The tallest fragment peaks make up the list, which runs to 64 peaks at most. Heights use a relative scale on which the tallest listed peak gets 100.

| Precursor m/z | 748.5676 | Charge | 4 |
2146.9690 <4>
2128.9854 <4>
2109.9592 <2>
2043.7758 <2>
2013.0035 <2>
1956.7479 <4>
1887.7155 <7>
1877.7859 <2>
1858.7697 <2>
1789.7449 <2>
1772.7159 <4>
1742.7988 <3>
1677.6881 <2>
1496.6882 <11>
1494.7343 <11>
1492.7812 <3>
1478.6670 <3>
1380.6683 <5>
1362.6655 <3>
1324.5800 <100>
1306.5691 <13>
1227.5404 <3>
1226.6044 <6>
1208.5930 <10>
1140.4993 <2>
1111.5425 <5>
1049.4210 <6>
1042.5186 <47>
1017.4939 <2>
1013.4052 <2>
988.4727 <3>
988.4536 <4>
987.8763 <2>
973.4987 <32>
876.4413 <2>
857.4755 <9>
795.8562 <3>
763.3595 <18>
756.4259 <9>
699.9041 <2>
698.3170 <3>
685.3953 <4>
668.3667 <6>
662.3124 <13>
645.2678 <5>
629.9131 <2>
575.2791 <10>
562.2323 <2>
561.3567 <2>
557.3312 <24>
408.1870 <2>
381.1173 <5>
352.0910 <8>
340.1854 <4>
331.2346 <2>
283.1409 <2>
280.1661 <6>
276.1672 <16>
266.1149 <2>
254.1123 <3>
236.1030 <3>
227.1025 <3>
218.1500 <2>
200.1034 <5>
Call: AQT[Phospho]PENKPGHMEQDEDSC[Carbamidomethyl]TAQPELAK
Confidence: strong
PTMs: phosphorylation on T3 and carbamidomethylation on C18 | Calculated monoisotopic mass: 2990.2423 Da | Error: -0.3 ppm | Cleavages seen: 10 of 25 | Organism: Homo sapiens | Measured neutral mass: 2990.241 Da | Residues the ladder does not order: A1-Q2, P4-D16, P22-E23, A25-K26
Peak annotations:
200.10  b2
218.15  y2
283.14  b3-H3PO4
331.23  y3
340.19  PEL internal
381.12  b3
557.33  y5
562.23  b10-NH3^2
629.91  b16^3
668.37  y6-NH3
685.40  y6
756.43  y7
857.48  y8
987.88  b17^2
1042.52  b10-H3PO4
1789.74  b16-H3PO4
1887.72  b16
1956.75  b17-H2O

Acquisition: The sample was sourced from Homo sapiens. Digestion of the proteins employed trypsin. Data were collected on Q Exactive HF-X. Fragments with a clear isotope pattern were recalculated as singly charged ions.